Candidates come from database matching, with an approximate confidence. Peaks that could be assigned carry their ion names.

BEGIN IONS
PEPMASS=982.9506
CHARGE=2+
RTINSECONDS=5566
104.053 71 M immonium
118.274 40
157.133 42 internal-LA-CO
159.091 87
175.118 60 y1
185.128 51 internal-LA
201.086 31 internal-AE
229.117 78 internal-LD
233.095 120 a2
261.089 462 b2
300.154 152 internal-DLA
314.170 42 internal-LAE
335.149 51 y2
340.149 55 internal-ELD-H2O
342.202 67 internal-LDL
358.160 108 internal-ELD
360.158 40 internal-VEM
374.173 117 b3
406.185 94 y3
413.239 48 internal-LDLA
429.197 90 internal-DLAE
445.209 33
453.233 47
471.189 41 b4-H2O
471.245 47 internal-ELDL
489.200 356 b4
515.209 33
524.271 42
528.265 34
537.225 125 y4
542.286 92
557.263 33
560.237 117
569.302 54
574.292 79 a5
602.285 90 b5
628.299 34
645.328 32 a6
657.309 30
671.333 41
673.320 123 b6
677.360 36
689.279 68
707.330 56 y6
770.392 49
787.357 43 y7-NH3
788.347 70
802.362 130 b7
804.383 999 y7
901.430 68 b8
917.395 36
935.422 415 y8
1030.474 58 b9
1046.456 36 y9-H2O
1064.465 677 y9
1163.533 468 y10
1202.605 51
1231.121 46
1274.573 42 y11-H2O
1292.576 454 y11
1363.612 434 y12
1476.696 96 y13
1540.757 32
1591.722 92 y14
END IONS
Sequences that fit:
  MELDLAEVEMPGLMAC[Carbamidomethyl]R - 99%
Error: -0.5 ppm
Source protein: Adenosylhomocysteinase (AXG93_4360s1170, A0A176W2L4)
Residues: 142-158
Order not fixed by the main ion series: M1-E2, G12-L13

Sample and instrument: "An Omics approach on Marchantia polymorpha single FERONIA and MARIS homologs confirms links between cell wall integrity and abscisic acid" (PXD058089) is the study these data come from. The biological source of the sample is Marchantia polymorpha. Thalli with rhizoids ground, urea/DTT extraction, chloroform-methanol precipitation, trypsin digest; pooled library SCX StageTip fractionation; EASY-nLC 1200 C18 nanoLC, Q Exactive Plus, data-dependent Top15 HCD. Recorded for this sample: run type: fraction series; material: thallus with rhizoids; pooled conditions: Tak-1, Tak-2, Mpfer-1, Mpmri-1; extract: strong cation exchange fractionation; fraction: SCX fraction 7. The peptides result from digestion with trypsin. The fragmentation method was HCD, and the measurements were made on Q Exactive Plus.